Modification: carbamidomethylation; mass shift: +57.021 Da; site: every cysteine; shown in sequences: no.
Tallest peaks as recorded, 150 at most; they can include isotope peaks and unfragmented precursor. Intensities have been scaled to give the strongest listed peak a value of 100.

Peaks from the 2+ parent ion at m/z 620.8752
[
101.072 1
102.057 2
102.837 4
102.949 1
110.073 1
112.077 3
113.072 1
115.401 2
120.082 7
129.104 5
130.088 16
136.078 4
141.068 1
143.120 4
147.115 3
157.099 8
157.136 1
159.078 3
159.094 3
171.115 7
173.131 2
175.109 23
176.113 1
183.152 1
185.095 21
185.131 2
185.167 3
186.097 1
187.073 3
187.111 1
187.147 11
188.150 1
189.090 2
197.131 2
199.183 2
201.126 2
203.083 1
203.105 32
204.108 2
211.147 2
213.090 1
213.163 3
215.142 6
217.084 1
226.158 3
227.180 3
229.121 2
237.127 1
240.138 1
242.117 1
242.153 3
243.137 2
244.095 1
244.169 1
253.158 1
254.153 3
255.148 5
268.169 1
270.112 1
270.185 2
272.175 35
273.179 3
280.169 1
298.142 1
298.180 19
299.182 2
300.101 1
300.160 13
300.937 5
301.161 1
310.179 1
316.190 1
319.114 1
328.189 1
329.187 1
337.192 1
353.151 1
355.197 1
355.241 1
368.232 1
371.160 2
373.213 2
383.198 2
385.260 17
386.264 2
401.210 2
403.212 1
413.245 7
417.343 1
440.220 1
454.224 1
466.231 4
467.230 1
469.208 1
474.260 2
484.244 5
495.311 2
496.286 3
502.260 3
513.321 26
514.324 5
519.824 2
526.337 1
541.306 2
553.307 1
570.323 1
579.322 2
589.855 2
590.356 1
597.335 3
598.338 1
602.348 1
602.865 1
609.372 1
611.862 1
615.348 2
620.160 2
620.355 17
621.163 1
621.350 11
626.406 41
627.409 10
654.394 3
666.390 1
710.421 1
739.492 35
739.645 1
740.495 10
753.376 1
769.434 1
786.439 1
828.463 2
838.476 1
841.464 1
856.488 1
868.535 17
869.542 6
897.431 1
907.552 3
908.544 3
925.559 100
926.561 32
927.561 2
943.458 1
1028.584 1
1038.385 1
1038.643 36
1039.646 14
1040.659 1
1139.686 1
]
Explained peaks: y2 (272.175), y3 (385.260), y4 (513.321), y5 (626.406), y6 (739.492), y7 (868.535), y8 (925.559), y9 (1038.643), y9²⁺ (519.824), y10 (1139.686), b2 (203.105), b3 (316.190), b4 (373.213), b5 (502.260), b6 (615.348), b8 (856.488), y2-NH3 (255.148), y3-NH3 (368.232), y4-H2O (495.311), y8-H2O (907.552), b2-H2O (185.095), b3-H2O (298.180), b5-H2O (484.244), b6-H2O (597.335), b7-H2O (710.421), b8-H2O (838.476), a2 (175.109), a5 (474.260), int IG-CO (143.120), int GE-CO (159.078), int IG (171.115), int IP-CO (183.152), int GE (187.073), int TI-CO (187.147), int TI-H2O (197.131), int LL-CO (199.183), int IP (211.147), int TI (215.142), int LL (227.180), int LQ (242.153), int EL (243.137), int IGE (300.160), int LLQ (355.241), int TIGE (401.210), int IGEL (413.245), Q immonium (101.072), E immonium (102.057), a2 M+1 (176.113), b2-H2O M+1 (186.097), int TI-CO M+1 (188.150), b2 M+1 (204.108), y2 M+1 (273.179), b3-H2O M+1 (299.182), int IGE M+1 (301.161), y3 M+1 (386.264), y4 M+1 (514.324), b6-H2O M+1 (598.338), y5 M+1 (627.409), y6 M+1 (740.495), y7 M+1 (869.542), y8 M+1 (926.561), y8 M+2 (927.561), y9 M+1 (1039.646)
Sequences that fit:
#1 TTIGELLQIPR | 99%
PTMs: none
Molecular formula: C55H97N15O17
Calculated mass: 1239.7187 Da
Error: +13.8 ppm
Share of listed intensity explained: 76%
Cleavages seen: 9 of 10
From protein: PucR family transcriptional regulator ligand-binding domain-containing protein (RAK27_04660, A0AAW9JRL6)
Residues: 2-12
Organism: Carnobacterium maltaromaticum
Precursor neutral mass: 1239.736 Da
Order taken from the database: P10-R11

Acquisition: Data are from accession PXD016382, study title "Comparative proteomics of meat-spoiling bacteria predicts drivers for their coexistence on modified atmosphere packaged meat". The sample: material: bacterial cells; medium: meat simulation medium; time: exponential growth phase. Digested with trypsin. Acquired on Q Exactive HF-X with HCD.